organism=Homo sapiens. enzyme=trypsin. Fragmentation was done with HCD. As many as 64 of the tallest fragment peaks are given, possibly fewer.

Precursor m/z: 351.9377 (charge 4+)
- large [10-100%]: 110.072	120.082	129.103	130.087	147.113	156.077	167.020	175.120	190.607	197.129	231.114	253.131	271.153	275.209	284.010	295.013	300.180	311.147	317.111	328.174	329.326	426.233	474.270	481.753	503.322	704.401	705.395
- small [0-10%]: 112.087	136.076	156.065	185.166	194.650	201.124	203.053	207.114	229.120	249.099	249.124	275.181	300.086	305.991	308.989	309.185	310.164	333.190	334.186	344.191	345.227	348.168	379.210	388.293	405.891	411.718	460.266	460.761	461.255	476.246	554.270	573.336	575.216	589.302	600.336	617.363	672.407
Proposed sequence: RNGPEFSNDIKK
Certainty: confident, 99%
Modifications: none; Formula: C60H97N19O20; Source protein: Transducin-like enhancer protein 1 (TLE1, Q04724); Protein positions: 215-226; Taxon: Homo sapiens
Peak labels: b3 (328.174) | imm(F) (120.082) | b3-17^2 (156.077) | y1-18 (129.103) | b3-17 (311.147) | y6 (704.401) | y8-18^2 (481.753) | a3 (300.180) | b2 (271.153) | y2 (275.209) | y7^2 (426.233) | y1 (147.113) | y1-17 (130.087) | y4 (503.322) | internal SND (317.111) | b5 (554.270) | y5 (617.363) | b3-18 (310.164) | y3 (388.293) | internal DI-28 (201.124) | y3^2 (194.650) | y6-17^2 (344.191) | imm(R-17) (112.087) | y5-17 (600.336) | internal DI (229.120) | y5^2 (309.185)